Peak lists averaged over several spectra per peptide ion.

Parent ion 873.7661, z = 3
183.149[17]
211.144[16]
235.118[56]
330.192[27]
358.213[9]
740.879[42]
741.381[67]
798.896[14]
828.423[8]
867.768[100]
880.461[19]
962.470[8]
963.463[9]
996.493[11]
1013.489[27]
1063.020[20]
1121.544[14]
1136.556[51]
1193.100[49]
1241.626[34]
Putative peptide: HPLFVTN(deam)VDDTRLDDIAAWTYR, fairly high
Mods: deamidation on N7 | Molecular formula: C118H175N31O37 | Monoisotopic mass: 2618.2765 Da | Matched intensity: 93% | Bond coverage: 8 of 21 | Stretches of unproven order: T6-D10, T11-D15, I16-A17, A18-R22
Ions assigned:
| m/z | ion |
|---|---|
| 183.149 | int PL-CO |
| 211.144 | int PL |
| 235.118 | b(2)+ |
| 330.192 | b(3)-H2O+ |
| 358.213 | int PLF |
| 740.879 | y(12)++ |
| 741.381 | y(12)++ iso1 |
| 867.768 | prec-H2O+++ |
| 880.461 | y(7)+ |
| 962.470 | b(17)++ |
| 1013.489 | y(17)++ |
| 1063.020 | y(18)++ |
| 1121.544 | b(10)-H2O+ |
| 1136.556 | y(19)++ |
| 1193.100 | y(20)++ |
| 1241.626 | y(21)++ |

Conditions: The sample under study is from Escherichia coli. Spectra were acquired by HCD fragmentation.